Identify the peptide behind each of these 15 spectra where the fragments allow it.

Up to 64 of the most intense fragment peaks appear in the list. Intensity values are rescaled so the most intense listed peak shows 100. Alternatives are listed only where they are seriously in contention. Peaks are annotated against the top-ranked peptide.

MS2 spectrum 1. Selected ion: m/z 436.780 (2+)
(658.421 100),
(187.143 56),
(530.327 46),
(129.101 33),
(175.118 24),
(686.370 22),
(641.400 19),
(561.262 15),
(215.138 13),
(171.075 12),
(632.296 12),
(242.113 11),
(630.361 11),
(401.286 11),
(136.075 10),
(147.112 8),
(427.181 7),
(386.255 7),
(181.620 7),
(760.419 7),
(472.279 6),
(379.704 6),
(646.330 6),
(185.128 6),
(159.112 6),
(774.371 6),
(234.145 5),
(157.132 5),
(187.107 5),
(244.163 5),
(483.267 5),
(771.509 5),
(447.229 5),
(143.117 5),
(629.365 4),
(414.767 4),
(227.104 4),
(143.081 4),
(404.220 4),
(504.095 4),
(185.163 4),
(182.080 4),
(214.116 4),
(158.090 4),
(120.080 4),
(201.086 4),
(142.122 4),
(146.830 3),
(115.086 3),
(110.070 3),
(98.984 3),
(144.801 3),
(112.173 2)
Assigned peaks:
175.118	y(1)
401.286	y(3)
530.327	y(4)
658.421	y(5)
771.509	y(6)
386.255	y(6)++
215.138	b(2)
472.279	b(4)
158.090	y(1)-NH3
641.400	y(5)-NH3
187.143	a(2)
Ranked matches:
1) TLKEILR	98%
Calculated monoisotopic mass: 871.5491 Da | Stretches of unproven order: none

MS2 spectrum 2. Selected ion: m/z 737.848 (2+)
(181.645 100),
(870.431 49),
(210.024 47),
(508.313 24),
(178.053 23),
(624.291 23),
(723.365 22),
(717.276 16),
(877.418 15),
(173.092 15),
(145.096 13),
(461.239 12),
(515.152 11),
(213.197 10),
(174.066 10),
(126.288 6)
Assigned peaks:
461.239	y(4)
624.291	y(5)
723.365	y(6)
870.431	y(7)
173.092	b(2)
145.096	a(2)
Ranked matches:
1) TAGEM[+15.9949]VFVYENAK	90%
Calculated monoisotopic mass: 1473.6810 Da | Stretches of unproven order: T1-A2, G3-V6, E10-K13

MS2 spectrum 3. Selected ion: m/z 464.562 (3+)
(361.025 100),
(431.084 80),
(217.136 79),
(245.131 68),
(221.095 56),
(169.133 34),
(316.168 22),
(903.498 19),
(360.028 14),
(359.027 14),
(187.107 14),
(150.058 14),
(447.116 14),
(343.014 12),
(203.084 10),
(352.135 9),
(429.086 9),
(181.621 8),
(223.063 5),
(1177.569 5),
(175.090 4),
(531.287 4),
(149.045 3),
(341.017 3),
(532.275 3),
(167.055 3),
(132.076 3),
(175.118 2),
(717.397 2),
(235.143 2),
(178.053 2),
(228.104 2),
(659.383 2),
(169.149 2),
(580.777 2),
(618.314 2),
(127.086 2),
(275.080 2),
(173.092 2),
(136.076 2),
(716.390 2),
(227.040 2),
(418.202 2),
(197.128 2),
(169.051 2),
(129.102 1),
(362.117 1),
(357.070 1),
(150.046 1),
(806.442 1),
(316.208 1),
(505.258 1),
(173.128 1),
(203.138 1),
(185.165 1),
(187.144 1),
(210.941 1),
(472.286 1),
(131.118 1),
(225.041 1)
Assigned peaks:
175.118	y(1)
418.202	y(3)
531.287	y(4)
659.383	y(5)
806.442	y(6)
903.498	y(7)
532.275	y(8)++
1177.569	y(9)
580.777	y(9)-NH3++
187.107	a(2)
Ranked matches:
1) DVNC[+57.0215]PFKIQDR	90%
Calculated monoisotopic mass: 1390.6663 Da | Stretches of unproven order: D1-V2, Q9-D10

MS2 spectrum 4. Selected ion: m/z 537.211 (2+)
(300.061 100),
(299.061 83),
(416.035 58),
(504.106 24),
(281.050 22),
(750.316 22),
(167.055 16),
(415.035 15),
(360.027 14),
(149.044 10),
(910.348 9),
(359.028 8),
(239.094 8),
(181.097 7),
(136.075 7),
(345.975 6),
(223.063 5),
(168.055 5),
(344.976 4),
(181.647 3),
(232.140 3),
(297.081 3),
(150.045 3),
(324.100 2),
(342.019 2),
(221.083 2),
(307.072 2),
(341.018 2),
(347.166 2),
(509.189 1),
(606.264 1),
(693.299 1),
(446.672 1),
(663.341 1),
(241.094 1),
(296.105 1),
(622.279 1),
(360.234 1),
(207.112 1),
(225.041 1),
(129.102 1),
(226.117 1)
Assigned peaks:
232.140	y(2)
347.166	y(3)
606.264	y(5)
693.299	y(6)
750.316	y(7)
910.348	y(8)
324.100	b(2)
446.672	y(8)-H2O++
296.105	a(2)
136.075	imm(Y)
Ranked matches:
1) YC[+57.0215]GSC[+57.0215]VDGR	90%
Calculated monoisotopic mass: 1072.4066 Da | Stretches of unproven order: C5-V6, G8-R9

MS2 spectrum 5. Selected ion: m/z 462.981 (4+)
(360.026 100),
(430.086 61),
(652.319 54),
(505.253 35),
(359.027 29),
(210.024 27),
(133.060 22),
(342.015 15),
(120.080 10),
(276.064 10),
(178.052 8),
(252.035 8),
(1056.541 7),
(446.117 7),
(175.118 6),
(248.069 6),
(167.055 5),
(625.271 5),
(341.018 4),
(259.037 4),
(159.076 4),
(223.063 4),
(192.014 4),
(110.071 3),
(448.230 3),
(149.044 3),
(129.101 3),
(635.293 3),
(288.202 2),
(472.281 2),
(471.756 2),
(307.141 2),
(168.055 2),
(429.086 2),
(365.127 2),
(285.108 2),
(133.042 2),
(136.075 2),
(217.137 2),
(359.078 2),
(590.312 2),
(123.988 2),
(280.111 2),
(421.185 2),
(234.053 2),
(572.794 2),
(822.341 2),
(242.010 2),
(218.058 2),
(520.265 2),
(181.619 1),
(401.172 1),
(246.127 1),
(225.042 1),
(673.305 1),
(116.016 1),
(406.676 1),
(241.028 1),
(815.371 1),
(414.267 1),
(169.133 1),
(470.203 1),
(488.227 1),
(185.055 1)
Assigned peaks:
307.141	y(2)
421.185	y(3)
625.271	y(5)
414.267	b(4)
471.756	b(8)++
1056.541	b(9)
129.101	y(1)-H2O
520.265	b(9)-NH3++
110.071	imm(H)
120.080	imm(F)
133.042	imm(C(cam))
136.075	imm(Y)
Ranked matches:
1) KLTALDYHNPAGFNC[+57.0215]K	90%
Calculated monoisotopic mass: 1847.8989 Da | Stretches of unproven order: K1-A4, L5-H8, P10-A11, G12-F13, C15-K16

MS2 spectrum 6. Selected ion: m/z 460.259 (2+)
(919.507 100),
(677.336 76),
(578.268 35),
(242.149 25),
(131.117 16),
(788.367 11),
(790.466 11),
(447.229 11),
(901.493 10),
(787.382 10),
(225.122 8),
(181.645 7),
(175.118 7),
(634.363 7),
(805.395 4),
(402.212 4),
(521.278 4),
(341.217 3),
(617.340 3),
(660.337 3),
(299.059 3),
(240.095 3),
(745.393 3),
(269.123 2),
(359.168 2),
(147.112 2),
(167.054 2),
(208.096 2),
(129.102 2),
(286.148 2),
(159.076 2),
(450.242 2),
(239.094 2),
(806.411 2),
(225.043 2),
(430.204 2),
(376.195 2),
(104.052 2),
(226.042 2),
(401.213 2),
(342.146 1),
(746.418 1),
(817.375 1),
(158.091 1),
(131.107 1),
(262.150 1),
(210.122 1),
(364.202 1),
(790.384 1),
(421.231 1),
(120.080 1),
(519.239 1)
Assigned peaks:
175.118	y(1)
450.242	y(3)
521.278	y(4)
634.363	y(5)
790.466	y(6)
286.148	b(2)
617.340	b(5)
745.393	b(6)
158.091	y(1)-NH3
269.123	b(2)-NH3
919.507	prec
120.080	imm(F)
Ranked matches:
1) ERLAFQR	90%
Calculated monoisotopic mass: 918.5035 Da | Stretches of unproven order: none

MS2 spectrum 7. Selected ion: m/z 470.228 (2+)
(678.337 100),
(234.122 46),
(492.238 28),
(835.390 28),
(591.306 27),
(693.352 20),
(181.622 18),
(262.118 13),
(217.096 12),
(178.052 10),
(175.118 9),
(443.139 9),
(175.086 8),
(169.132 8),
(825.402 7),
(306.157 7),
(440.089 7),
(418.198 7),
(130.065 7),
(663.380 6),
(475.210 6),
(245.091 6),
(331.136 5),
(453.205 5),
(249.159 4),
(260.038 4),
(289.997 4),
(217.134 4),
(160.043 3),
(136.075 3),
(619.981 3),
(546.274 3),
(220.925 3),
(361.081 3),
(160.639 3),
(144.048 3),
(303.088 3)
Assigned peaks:
175.118	y(1)
306.157	y(2)
492.238	y(3)
591.306	y(4)
678.337	y(5)
825.402	y(6)
262.118	b(2)
475.210	y(3)-NH3
245.091	b(2)-NH3
331.136	b(3)-H2O
234.122	a(2)
Ranked matches:
1) NFSVWMR	99%
Calculated monoisotopic mass: 938.4433 Da | Stretches of unproven order: none

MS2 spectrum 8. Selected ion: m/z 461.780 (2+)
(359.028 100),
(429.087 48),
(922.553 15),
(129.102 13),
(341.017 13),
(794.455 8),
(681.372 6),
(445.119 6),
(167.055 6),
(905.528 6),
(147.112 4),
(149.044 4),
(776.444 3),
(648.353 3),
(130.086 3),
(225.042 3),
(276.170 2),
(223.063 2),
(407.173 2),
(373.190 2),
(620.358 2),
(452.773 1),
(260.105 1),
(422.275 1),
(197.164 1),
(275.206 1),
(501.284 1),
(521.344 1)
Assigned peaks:
147.112	y(1)
275.206	y(2)
422.275	y(3)
521.344	y(4)
681.372	y(5)
794.455	y(6)
501.284	b(4)
648.353	b(5)
776.444	b(6)
129.102	y(1)-H2O
130.086	y(1)-NH3
620.358	a(5)
452.773	prec-H2O++
922.553	prec
Ranked matches:
1) KLC[+57.0215]VFKK	90%
Calculated monoisotopic mass: 921.5470 Da | Stretches of unproven order: none

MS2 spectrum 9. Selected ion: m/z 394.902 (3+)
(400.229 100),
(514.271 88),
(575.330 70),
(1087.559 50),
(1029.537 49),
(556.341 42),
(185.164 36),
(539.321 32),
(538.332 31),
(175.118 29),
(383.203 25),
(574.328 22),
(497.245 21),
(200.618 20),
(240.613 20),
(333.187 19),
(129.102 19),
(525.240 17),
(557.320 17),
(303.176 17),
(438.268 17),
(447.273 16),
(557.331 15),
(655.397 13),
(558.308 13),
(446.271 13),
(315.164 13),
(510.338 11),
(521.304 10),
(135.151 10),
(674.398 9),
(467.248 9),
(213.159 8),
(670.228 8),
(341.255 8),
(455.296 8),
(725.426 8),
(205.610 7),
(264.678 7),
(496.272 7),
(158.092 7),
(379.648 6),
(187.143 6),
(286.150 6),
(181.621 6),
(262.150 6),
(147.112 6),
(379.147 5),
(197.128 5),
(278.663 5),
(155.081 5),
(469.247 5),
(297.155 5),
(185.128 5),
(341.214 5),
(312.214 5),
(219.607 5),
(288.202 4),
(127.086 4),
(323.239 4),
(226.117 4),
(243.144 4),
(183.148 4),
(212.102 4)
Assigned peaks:
175.118	y(1)
303.176	y(3)
400.229	y(4)
200.618	y(4)++
514.271	y(5)
341.255	b(3)
455.296	b(4)
556.341	b(5)
158.092	y(1)-NH3
286.150	y(3)-NH3
383.203	y(4)-NH3
497.245	y(5)-NH3
323.239	b(3)-H2O
438.268	b(4)-NH3
538.332	b(5)-H2O
539.321	b(5)-NH3
127.086	int PG-CO
155.081	int PG
185.164	int LV-CO
212.102	int NP
213.159	int LV
226.117	int PGA
297.155	int VNT-H2O
315.164	int VNT
Ranked matches:
1) KLVNTINPGAR	99%
Calculated monoisotopic mass: 1181.6881 Da | Stretches of unproven order: K1-V3, G9-A10

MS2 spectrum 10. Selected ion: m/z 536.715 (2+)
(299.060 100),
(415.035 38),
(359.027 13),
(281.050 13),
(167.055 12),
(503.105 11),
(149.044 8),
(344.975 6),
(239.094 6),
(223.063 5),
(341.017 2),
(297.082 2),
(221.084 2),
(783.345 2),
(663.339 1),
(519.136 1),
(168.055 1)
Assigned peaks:
783.345	y(7)
Ranked matches:
1) C[+57.0215]EDGETFSK	60%
2) none of these	40%

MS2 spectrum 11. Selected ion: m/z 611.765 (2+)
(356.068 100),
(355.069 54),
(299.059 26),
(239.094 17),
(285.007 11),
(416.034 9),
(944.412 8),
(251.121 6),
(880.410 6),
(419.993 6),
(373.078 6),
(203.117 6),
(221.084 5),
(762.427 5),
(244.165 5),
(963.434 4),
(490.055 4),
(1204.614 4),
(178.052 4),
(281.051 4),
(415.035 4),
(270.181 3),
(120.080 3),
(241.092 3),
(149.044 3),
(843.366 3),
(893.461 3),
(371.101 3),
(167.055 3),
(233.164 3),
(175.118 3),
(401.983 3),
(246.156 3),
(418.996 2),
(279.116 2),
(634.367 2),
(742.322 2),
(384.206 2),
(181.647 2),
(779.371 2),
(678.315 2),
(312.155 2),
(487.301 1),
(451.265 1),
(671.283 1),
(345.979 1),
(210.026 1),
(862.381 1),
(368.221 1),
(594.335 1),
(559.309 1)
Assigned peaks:
175.118	y(1)
246.156	y(2)
671.283	y(5)
742.322	y(6)
843.366	y(7)
944.412	y(8)
279.116	b(2)
779.371	y(7)-CH4SO
880.410	y(8)-CH4SO
251.121	a(2)
120.080	imm(F)
Ranked matches:
1) FMTTAM[+15.9949]YDAR	90%
Calculated monoisotopic mass: 1221.5158 Da | Stretches of unproven order: F1-M2, M6-D8

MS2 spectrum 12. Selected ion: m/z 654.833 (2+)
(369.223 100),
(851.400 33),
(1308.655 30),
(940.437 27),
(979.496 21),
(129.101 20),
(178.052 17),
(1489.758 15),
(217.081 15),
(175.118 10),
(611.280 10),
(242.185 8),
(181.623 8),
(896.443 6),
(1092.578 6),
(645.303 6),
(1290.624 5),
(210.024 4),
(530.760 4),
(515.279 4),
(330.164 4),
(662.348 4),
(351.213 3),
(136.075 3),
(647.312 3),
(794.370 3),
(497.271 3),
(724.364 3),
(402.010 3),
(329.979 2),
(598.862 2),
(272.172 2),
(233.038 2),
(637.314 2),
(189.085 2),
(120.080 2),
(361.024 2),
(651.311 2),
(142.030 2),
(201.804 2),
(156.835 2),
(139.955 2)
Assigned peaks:
175.118	y(1)
272.172	y(2)
369.223	y(3)
647.312	y(5)
851.400	y(7)
979.496	y(8)
1092.578	y(9)
217.081	b(2)
330.164	b(3)
515.279	b(5)
662.348	b(6)
940.437	b(8)
351.213	y(3)-H2O
497.271	b(5)-H2O
189.085	a(2)
1308.655	prec
242.185	int IK
120.080	imm(F)
136.075	imm(Y)
Ranked matches:
1) SEIKGFYDPPR	99%
Calculated monoisotopic mass: 1307.6510 Da | Stretches of unproven order: S1-E2, Y7-D8

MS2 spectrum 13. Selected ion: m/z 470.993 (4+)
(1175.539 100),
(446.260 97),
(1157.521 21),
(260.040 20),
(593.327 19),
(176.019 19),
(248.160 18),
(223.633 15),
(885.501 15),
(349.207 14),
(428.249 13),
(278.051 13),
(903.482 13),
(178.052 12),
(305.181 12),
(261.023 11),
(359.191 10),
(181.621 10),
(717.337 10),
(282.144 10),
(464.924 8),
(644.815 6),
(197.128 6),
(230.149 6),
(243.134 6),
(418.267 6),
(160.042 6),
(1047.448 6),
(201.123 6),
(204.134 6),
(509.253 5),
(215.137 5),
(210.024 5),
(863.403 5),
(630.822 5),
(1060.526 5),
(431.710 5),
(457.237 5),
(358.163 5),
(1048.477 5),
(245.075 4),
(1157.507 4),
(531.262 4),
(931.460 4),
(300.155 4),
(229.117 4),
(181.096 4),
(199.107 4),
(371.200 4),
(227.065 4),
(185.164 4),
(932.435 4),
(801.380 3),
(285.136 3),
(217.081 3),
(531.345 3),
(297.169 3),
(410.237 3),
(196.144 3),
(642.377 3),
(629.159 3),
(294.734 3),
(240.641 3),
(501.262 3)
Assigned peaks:
248.160	y(2)
349.207	y(3)
446.260	y(4)
223.633	y(4)++
593.327	y(5)
297.169	y(5)++
501.262	b(4)
717.337	b(6)
1175.539	b(10)
644.815	b(11)++
230.149	y(2)-H2O
428.249	y(4)-H2O
457.237	b(8)-H2O++
1157.521	b(10)-H2O
181.096	int PT-H2O
197.128	int TL-H2O
199.107	int PT
201.123	int DL-CO
215.137	int TL
217.081	int TD
227.065	int DE-H2O
229.117	int DL
243.134	int LE
245.075	int DE
282.144	int PTT-H2O
300.155	int PTT
358.163	int LED
359.191	int EKT
Ranked matches:
1) KDEKTDTLEDLFPTTK	99%
Calculated monoisotopic mass: 1879.9415 Da | Stretches of unproven order: K1-K4, T5-D6, T7-D10, T15-K16

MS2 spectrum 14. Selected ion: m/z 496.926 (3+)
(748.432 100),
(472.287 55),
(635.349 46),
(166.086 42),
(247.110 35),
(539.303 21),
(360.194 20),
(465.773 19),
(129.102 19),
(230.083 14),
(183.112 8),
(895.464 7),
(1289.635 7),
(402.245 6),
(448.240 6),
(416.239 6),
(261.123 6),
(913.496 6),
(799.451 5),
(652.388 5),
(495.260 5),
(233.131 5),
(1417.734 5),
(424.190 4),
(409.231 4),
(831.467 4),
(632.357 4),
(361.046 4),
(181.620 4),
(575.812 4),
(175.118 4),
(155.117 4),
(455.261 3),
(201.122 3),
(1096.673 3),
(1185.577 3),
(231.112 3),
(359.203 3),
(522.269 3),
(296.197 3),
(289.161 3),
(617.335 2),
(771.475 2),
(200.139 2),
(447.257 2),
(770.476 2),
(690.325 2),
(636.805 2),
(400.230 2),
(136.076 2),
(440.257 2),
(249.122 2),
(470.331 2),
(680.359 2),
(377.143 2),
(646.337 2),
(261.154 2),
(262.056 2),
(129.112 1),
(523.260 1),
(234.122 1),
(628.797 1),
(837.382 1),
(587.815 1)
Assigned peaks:
175.118	y(1)
289.161	y(2)
402.245	y(3)
539.303	y(4)
652.388	y(5)
799.451	y(6)
400.230	y(6)++
913.496	y(7)
1289.635	y(10)
1417.734	y(11)
200.139	b(2)
690.325	b(6)
837.382	b(7)
636.805	y(10)-NH3++
183.112	b(2)-NH3
129.112	imm(R)
Ranked matches:
1) AKDNFNFLHLNR	90%
Calculated monoisotopic mass: 1487.7633 Da | Stretches of unproven order: D3-F5

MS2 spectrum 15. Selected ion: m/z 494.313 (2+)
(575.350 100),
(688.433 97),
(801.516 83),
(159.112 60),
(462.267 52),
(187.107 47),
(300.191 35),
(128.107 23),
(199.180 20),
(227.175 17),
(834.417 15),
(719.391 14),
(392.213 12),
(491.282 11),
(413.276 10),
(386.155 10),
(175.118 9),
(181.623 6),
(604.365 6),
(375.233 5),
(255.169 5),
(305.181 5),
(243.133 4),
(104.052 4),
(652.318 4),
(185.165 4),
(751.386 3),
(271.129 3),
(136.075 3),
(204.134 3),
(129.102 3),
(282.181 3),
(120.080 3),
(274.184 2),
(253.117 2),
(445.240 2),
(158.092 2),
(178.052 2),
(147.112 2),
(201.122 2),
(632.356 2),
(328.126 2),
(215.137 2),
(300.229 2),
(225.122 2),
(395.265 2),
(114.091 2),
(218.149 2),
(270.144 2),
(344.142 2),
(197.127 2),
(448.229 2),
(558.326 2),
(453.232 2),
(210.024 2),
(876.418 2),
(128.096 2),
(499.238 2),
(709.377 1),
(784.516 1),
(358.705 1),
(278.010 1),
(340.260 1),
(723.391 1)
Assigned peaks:
175.118	y(1)
274.184	y(2)
375.233	y(3)
462.267	y(4)
575.350	y(5)
688.433	y(6)
801.516	y(7)
187.107	b(2)
300.191	b(3)
413.276	b(4)
158.092	y(1)-NH3
445.240	y(4)-NH3
558.326	y(5)-NH3
282.181	b(3)-H2O
395.265	b(4)-H2O
159.112	a(2)
199.180	int IL-CO
201.122	int IS
227.175	int IL
340.260	int ILI
Ranked matches:
1) SVILISTVR	99%
Calculated monoisotopic mass: 986.6124 Da | Stretches of unproven order: S1-V2

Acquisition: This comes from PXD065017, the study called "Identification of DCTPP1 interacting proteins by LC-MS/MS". The sample comes from Homo sapiens. The study identifies proteins interacting with DCTPP1 in a human first-trimester extravillous trophoblast cell line, to explain how DCTPP1 protects against oxidative stress and apoptosis. HA-tagged DCTPP1 was immunoprecipitated with anti-HA beads and compared with control immunoprecipitates, three replicates each, by label-free LC-MS/MS. Proteolysis: trypsin. The measurements were made on Orbitrap Eclipse. Peaks come from MaxQuant's processed lists, in which most multiply charged fragments are given as 1+.